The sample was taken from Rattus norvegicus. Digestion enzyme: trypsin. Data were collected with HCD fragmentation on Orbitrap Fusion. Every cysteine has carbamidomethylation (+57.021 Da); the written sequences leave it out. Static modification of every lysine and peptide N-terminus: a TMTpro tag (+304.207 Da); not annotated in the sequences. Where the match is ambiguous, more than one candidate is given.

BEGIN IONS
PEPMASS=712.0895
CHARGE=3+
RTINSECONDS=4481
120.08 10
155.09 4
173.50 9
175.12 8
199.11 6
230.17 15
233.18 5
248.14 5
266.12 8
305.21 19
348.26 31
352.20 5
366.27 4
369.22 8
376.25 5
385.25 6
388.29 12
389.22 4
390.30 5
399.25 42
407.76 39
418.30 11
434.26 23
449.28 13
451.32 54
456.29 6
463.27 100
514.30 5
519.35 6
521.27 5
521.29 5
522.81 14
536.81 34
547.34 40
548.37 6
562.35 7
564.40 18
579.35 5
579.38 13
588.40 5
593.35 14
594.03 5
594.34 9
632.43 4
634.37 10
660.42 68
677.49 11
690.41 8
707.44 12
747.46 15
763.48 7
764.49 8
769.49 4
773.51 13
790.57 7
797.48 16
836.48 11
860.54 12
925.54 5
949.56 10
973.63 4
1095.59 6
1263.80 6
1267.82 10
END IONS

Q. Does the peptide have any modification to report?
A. No, none.

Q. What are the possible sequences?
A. EIIHQFILEQQK
Probability correct: 0.99

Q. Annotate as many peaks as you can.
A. y1 451.32, y2 579.38, y3 707.44, y4 836.48, y5 949.56, b1 434.26, b2 547.34, b3 660.42, b4 797.48, b4(2+) 399.25, b5 925.54, b5(2+) 463.27, b6(2+) 536.81, b7(2+) 593.35, y2-17 562.35, y3-17 690.41, a2 519.35, a3 632.43, a4 769.49, HQ internal 266.12, QFI internal 389.22, imm(F) 120.08, tag ion 305.21